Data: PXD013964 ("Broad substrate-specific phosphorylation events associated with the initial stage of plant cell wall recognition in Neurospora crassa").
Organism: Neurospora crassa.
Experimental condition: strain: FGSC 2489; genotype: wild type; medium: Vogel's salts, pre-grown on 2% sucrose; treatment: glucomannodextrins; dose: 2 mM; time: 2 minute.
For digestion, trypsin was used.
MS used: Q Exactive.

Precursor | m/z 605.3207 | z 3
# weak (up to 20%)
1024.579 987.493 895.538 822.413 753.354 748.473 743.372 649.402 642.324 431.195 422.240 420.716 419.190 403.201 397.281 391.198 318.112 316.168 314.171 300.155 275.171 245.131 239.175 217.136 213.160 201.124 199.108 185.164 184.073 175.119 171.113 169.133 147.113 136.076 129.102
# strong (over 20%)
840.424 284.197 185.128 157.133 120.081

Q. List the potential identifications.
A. ALVLMADIFPTGYFGAK, 0.99

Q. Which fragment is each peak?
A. [(120.081, "Imm-F"), (157.133, "a2"), (185.128, "b2"), (840.424, "y8"), (284.197, "b3"), (743.372, "y7"), (642.324, "y6"), (422.240, "y4"), (318.112, "internal-MAD"), (136.076, "Imm-Y"), (275.171, "y3"), (129.102, "y1-H2O"), (431.195, "internal-LMAD"), (420.716, "y8^2"), (185.164, "internal-LV-CO"), (217.136, "internal-LM-CO"), (213.160, "internal-LV"), (147.113, "y1"), (245.131, "internal-LM"), (171.113, "internal-PT-CO"), (397.281, "b4"), (201.124, "y2-NH3"), (822.413, "y8-H2O"), (987.493, "y9"), (199.108, "internal-PT"), (300.155, "internal-ADI"), (419.190, "internal-PTGY"), (316.168, "internal-LMA")]

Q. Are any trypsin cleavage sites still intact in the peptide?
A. Missed sites: 0.

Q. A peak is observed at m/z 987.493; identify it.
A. The m/z 987.493 peak is y9, meaning the last 9 residues (FPTGYFGAK), charge 1+.

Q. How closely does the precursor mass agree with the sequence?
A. Error in ppm: -4.5 (calculated m/z 605.3234).

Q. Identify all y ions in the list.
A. y1, y3, y4, y6, y7, y8 and y9.